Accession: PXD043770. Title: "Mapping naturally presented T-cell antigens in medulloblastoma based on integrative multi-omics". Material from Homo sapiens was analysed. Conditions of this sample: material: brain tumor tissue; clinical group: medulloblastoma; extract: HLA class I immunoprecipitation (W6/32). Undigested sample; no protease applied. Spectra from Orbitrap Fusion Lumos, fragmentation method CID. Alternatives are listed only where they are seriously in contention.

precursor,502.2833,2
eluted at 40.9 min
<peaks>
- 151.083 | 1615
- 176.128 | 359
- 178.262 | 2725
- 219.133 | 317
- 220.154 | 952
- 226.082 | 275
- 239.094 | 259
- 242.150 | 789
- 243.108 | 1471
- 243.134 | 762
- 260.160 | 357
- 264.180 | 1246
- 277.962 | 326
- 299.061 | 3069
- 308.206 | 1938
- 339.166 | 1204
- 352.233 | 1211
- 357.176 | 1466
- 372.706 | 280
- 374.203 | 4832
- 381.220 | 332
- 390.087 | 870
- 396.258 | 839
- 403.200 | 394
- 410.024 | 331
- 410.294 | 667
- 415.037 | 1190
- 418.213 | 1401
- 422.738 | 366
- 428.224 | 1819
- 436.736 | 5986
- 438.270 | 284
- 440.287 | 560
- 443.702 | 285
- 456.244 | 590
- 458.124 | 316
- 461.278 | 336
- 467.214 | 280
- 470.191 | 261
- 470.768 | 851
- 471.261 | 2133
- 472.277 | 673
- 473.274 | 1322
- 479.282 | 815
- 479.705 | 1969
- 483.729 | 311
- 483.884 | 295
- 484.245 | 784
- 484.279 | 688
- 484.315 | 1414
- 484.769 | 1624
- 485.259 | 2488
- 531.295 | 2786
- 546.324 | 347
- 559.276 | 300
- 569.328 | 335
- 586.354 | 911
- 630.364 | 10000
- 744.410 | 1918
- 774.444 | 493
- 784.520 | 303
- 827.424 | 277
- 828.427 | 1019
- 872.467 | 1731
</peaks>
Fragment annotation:
260.16: y_2
374.20: y_3
473.27: y_4
586.35: y_5
418.21: b_4
531.30: b_5
630.36: b_6
744.41: b_7
372.71: b_7^2
872.47: b_8
436.74: b_8^2
242.15: y_2-18
243.13: y_2-17
357.18: y_3-17
456.24: y_4-17
569.33: y_5-17
428.22: b_8-17^2
243.11: int NQ
403.20: int AAM[Oxidation]I
Peptide: KAAM[Oxidation]IVNQL, firm
Mods: oxidation on M4
Molecular formula: C43H78N12O13S
Monoisotopic mass: 1002.5532 Da
Error: -1.1 ppm
Intensity explained: 50%
Bonds covered: 5 of 8
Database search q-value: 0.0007